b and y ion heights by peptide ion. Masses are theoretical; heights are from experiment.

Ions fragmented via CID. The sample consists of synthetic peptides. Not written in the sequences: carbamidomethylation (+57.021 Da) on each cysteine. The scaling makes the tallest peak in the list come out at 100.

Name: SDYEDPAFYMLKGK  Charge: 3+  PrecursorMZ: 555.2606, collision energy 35
731.3578 (100) (y12^2+)
649.8261 (23) (y11^2+)
585.3048 (20) (y10^2+)
527.7913 (14) (y9^2+)
203.0663 (6) (b2)
788.8712 (5) (y13^2+)
366.1296 (2) (b3)
479.2650 (2) (y8^2+)
495.1722 (2) (b4)
610.1991 (2) (b5)
739.4171 (2) (y6)
759.3345 (2) (b13^2+)
445.3133 (1) (y4)
576.3538 (1) (y5)

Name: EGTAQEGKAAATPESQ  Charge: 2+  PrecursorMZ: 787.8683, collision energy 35
1115.5327 (100) (b12)
460.2038 (96) (y4)
561.2515 (46) (y5)
1014.4850 (44) (b11)
943.4479 (19) (b10)
714.8337 (11) (b15^2+)
959.4792 (11) (y10)
632.2886 (10) (y6)
1088.5219 (8) (y11)
872.4108 (6) (b9)
1341.6281 (6) (b14)
703.3257 (5) (y7)
234.1084 (4) (y2)
671.3177 (4) (b14^2+)
774.3629 (4) (y8)
616.2573 (3) (b6)
1216.5804 (3) (y12)
673.2787 (2) (b7)
801.3737 (2) (b8)
902.4578 (2) (y9)
1428.6602 (2) (b15)
363.1510 (1) (y3)
487.2147 (1) (b5)
644.3124 (1) (y13^2+)

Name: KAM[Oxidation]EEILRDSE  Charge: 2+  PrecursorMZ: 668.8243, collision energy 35
551.7817 (100) (b9^2+)
595.2977 (84) (b10^2+)
619.3046 (64) (y5)
1208.5464 (61) (y10)
506.2205 (54) (y4)
861.4312 (51) (y7)
990.4738 (49) (y8)
732.3887 (46) (y6)
604.7768 (33) (y10^2+)
494.2682 (27) (b8^2+)
1137.5093 (26) (y9)
605.2599 (17) (b5)
831.4280 (17) (b7)
718.3440 (13) (b6)
569.2582 (8) (y9^2+)
347.1747 (5) (b3)
476.2173 (5) (b4)
1189.5881 (5) (b10)
200.1394 (3) (b2)
350.1194 (3) (y3)
235.0925 (2) (y2)
416.2177 (2) (b7^2+)
366.6980 (1) (y6^2+)
431.2193 (1) (y7^2+)
987.5292 (1) (b8)

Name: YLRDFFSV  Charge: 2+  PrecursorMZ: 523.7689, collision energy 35
842.4196 (100) (b6)
465.2294 (71) (b7^2+)
205.1183 (41) (y2)
929.4516 (41) (b7)
770.3832 (26) (y6)
695.3511 (17) (b5)
442.2372 (13) (y7^2+)
433.2558 (12) (b3)
277.1547 (7) (b2)
352.1867 (7) (y3)
421.7134 (5) (b6^2+)
548.2827 (5) (b4)
385.6952 (2) (y6^2+)
499.2551 (2) (y4)
614.2820 (2) (y5)
883.4672 (2) (y7)

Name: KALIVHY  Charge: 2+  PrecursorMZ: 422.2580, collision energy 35
331.7210 (100) (b6^2+)
715.4138 (92) (y6)
644.3766 (57) (y5)
662.4348 (57) (b6)
525.3759 (43) (b5)
182.0812 (36) (y1)
319.1401 (31) (y2)
531.2925 (17) (y4)
200.1394 (5) (b2)
313.2234 (5) (b3)
322.6920 (4) (y5^2+)
426.3075 (1) (b4)

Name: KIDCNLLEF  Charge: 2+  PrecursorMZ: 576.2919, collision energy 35
986.4976 (100) (b8)
857.4550 (81) (b7)
493.7524 (62) (b8^2+)
744.3709 (25) (b6)
295.1288 (17) (y2)
429.2311 (12) (b7^2+)
166.0863 (9) (y1)
408.2129 (9) (y3)
910.3975 (4) (y7)
357.2133 (3) (b3)
372.6891 (3) (b6^2+)
517.2439 (3) (b4)
631.2868 (3) (b5)
242.1863 (2) (b2)
259.1256 (2) (b4^2+)
521.2970 (2) (y4)
635.3399 (2) (y5)
795.3705 (2) (y6)
316.1471 (1) (b5^2+)
1023.4816 (1) (y8)

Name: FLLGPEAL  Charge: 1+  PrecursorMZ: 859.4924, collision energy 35
728.3978 (100) (b7)
599.3399 (82) (y6)
486.2558 (46) (y5)
429.2344 (34) (y4)
657.3607 (19) (b6)
332.1816 (2) (y3)
431.2653 (1) (b4)
528.3181 (1) (b5)
712.4240 (1) (y7)